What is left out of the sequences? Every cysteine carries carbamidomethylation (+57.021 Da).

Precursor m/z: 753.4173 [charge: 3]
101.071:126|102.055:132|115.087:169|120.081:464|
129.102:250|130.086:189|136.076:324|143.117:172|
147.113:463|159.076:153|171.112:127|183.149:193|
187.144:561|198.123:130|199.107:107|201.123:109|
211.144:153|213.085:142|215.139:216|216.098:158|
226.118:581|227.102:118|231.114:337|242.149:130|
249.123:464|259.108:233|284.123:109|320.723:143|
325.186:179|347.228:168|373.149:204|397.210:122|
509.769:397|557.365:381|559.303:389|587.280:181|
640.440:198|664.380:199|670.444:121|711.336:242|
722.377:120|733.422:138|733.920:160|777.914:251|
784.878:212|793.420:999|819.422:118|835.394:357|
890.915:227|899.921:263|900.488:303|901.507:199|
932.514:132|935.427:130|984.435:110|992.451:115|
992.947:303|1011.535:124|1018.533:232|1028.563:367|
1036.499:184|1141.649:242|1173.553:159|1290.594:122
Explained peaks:
- y1 +K, 147.113
- y3 +SL, 347.228
- y5 +PI, 557.365
- y6 +L, 670.444
- y9 +QDD, 1028.563
- y10 +L, 1141.649
- y13^2 +PQV, 733.422
- b6, 664.380
- b7 +E, 793.420
- b7^2, 397.210
- b9 +PQ, 1018.533
- b9^2, 509.769
- b10^2 +V, 559.303
- y1-H2O, 129.102
- y1-NH3, 130.086
- y9-NH3, 1011.535
- internal PQV, 325.186
- internal PREPLE, 722.377
- immonium Q, 101.071
- immonium E, 102.055
- y13^2 M+1, 733.920
Assignment: APREPLEPQVLQDDLPISLK - 99%
PTMs: none; Formula: C101H168N26O32; Error: -0.8 ppm; Matched intensity: 37%; Source protein: Disintegrin and metalloproteinase domain-containing protein 15 (ADAM15, Q13444); Protein positions: 39-58; Taxon: Homo sapiens; Order taken from the database: A1-L6, P8-Q9, Q12-D14, P16-I17, S18-L19

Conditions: The biological material was derived from Homo sapiens. Sample conditions: material: colorectal tissue, microdissected cells (FFPE); clinical group: normal mucosa. Protease: trypsin. The data were collected using HCD fragmentation.